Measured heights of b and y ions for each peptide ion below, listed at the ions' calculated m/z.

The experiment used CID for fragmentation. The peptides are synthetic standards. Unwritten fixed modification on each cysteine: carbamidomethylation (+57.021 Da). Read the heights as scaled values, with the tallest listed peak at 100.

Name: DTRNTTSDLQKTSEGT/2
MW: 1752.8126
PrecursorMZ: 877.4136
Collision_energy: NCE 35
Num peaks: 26
373.183 1 b3
446.194 3 b8²⁺
487.226 1 b4
494.209 2 y5
588.274 2 b5
622.304 14 y6
630.813 2 b11²⁺
681.336 14 b12²⁺
689.321 5 b6
724.852 4 b13²⁺
750.363 3 y7
769.376 3 y14²⁺
776.353 15 b7
789.374 21 b14²⁺
817.884 6 b15²⁺
819.900 100 y15²⁺
863.447 15 y8
891.380 32 b8
978.474 2 y9
1004.464 17 b9
1065.506 3 y10
1132.523 40 b10
1166.554 2 y11
1260.618 19 b11
1361.666 1 b12
1381.644 1 y13

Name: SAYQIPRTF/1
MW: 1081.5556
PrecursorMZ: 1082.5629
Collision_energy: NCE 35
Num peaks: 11
322.140 8 b3
423.235 3 y3
450.198 38 b4
520.288 100 y4
563.282 28 b5
633.372 23 y5
761.430 21 y6
816.436 95 b7
917.484 51 b8
924.494 26 y7
995.531 8 y8

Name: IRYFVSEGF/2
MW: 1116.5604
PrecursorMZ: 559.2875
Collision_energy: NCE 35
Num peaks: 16
166.086 10 y1
223.108 31 y2
270.192 8 b2
352.150 7 y3
433.256 3 b3
439.182 46 y4
448.237 4 b7²⁺
476.748 16 b8²⁺
538.251 10 y5
580.324 17 b4
679.393 100 b5
685.319 2 y6
766.425 28 b6
848.383 13 y7
895.467 62 b7
952.489 37 b8

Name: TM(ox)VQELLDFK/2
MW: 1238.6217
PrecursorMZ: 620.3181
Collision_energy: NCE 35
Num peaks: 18
249.090 37 b2
294.181 40 y2
348.159 16 b3
409.208 36 y3
476.217 10 b4
496.277 4 y8²⁺
522.292 28 y4
569.794 8 y9²⁺
605.260 16 b5
635.376 19 y5
718.344 19 b6
764.419 33 y6
831.428 18 b7
892.477 46 y7
946.455 23 b8
991.546 100 y8
1093.523 6 b9
1138.581 1 y9

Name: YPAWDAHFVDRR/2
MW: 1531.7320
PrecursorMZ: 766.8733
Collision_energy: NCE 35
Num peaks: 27
261.123 4 b2
331.220 59 y2
332.160 17 b3
415.225 4 y6²⁺
421.185 1 b7²⁺
446.247 2 y3
450.744 48 y7²⁺
508.257 5 y8²⁺
518.240 6 b4
545.315 2 y4
601.767 33 b10²⁺
633.267 79 b5
636.815 57 y10²⁺
679.817 5 b11²⁺
685.342 18 y11²⁺
692.384 5 y5
704.304 4 b6
829.443 4 y6
841.363 12 b7
900.480 69 y7
988.431 8 b8
1015.507 4 y8
1087.500 8 b9
1201.586 7 y9
1202.526 100 b10
1272.623 2 y10
1358.628 20 b11